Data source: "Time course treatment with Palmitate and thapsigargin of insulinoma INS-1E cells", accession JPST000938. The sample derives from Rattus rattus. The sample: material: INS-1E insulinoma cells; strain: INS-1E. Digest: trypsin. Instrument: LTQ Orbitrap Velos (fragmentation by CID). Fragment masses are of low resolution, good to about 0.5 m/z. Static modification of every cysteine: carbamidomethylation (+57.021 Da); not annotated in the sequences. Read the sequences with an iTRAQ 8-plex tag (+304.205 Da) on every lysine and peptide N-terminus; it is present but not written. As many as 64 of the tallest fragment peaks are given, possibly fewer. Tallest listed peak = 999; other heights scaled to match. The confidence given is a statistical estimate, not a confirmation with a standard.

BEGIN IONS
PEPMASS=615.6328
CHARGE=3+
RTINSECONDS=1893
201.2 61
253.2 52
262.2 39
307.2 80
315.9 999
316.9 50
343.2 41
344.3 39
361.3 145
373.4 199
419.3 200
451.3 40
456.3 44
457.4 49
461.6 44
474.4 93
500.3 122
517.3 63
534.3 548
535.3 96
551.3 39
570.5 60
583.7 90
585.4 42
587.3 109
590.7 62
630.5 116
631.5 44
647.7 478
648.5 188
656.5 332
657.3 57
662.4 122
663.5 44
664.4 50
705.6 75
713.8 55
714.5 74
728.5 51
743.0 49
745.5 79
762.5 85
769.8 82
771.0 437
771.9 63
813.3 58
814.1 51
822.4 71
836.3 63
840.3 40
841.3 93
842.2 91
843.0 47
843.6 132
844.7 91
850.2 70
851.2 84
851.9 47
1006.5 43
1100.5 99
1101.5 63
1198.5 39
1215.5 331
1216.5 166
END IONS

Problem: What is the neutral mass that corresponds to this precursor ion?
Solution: The calculation (m/z − 1.00728) × 3 returns 1843.877 Da.

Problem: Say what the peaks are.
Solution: 262.2 y2 +SR, 361.3 y3 +V, 630.5 y5 +IR, 315.9 y5^2, 745.5 y6 +D, 373.4 y6^2, 656.5 y10^2, 713.8 y11^2 +D, 419.3 b1 +N, 534.3 b2 +D, 662.4 b3 +Q, 822.4 b4 +C, 1100.5 b6 +YD, 1215.5 b7 +D, 743.0 b9^2 +IR, 343.2 y3-18, 500.3 y4-17, 1006.5 y8-17, 1198.5 b7-17, 535.3 b2+i, 631.5 y5+i, 663.5 b3+i, 1101.5 b6+i, 1216.5 b7+i

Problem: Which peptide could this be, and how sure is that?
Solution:
1. NDQCYDDIRVSR, high